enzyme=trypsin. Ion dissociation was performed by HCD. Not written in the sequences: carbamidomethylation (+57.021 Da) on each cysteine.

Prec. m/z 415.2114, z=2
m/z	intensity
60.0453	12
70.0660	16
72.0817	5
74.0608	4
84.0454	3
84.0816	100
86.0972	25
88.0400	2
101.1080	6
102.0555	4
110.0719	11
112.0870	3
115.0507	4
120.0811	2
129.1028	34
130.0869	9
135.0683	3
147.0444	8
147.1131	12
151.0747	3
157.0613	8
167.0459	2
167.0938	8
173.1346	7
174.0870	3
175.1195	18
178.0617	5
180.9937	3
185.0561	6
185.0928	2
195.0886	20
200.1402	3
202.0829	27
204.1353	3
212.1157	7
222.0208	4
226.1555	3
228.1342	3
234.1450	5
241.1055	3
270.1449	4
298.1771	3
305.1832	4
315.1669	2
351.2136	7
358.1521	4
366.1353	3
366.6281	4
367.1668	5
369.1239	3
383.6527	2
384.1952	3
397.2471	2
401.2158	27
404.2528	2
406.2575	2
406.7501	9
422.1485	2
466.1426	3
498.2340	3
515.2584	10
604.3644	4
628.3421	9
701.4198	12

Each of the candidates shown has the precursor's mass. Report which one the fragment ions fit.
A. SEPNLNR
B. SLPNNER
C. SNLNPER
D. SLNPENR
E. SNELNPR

It is C, SNLNPER.

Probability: 90%
Peak assignments: a_1 = 60.0453, imm(P) = 70.0660, imm(E-H2O) = 84.0454, imm(L/I) = 86.0972, imm(E) = 102.0555, imm(R-NH3) = 112.0870, a_2 = 174.0870, y_1 = 175.1195, b_2-NH3 = 185.0561, b_2 = 202.0829, b_3 = 315.1669, y_3 = 401.2158, y_4-NH3 = 498.2340, y_4 = 515.2584, y_5 = 628.3421